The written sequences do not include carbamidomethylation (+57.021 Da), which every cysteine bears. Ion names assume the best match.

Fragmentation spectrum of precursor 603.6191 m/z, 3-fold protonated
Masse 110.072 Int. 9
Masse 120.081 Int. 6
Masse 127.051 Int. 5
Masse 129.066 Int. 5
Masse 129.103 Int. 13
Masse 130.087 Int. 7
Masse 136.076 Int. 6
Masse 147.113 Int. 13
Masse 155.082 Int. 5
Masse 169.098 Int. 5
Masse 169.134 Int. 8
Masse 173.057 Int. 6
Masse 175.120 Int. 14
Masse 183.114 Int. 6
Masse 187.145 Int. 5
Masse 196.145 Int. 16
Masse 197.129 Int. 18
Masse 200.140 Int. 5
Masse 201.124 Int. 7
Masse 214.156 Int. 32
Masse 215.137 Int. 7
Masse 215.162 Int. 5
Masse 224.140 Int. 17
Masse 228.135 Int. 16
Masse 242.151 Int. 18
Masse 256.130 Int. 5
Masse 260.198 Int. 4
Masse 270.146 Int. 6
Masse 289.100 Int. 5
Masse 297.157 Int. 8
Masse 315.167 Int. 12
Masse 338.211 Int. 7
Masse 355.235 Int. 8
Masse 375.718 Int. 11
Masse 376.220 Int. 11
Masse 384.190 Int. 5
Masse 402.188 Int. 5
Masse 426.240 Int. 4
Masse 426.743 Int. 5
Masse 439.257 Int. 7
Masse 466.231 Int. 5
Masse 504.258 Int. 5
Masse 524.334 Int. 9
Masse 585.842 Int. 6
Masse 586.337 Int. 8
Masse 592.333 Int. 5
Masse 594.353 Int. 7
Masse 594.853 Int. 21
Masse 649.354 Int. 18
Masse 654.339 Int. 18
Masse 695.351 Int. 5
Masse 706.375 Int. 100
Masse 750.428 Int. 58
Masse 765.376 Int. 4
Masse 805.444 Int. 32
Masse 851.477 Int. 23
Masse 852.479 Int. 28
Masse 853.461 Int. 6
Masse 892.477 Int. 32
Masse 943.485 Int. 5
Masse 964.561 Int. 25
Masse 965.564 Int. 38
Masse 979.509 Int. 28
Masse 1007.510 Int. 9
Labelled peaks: immonium H = 110.072; y1-H2O+ = 129.103; y1-NH3+ = 130.087; y1+ = 147.113; b2+ = 173.057; y9++ = 504.258; y5+ = 654.339; y6-NH3+ = 765.376; y9+ = 1007.510
Interpretation: GDECQLVGPAQPSHWK (fairly confident)
Modified residues: only the fixed ones | Calculated monoisotopic mass: 1807.8312 Da | Explained intensity: 10% | Species: Homo sapiens | Precursor neutral mass: 1807.835 Da | Residues the ladder does not order: G1-D2, E3-V7, G8-Q11, P12-W15

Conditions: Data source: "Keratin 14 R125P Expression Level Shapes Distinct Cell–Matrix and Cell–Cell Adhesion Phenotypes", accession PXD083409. The sample under study is from Homo sapiens. Sample details: material: integrin adhesion complexes from keratinocytes; time: 72 h culture; extract: DTBP-crosslinked integrin adhesion complex isolation, in-gel trypsin digestion. The digest was prepared with trypsin. Tandem mass spectra were obtained on Q Exactive HF.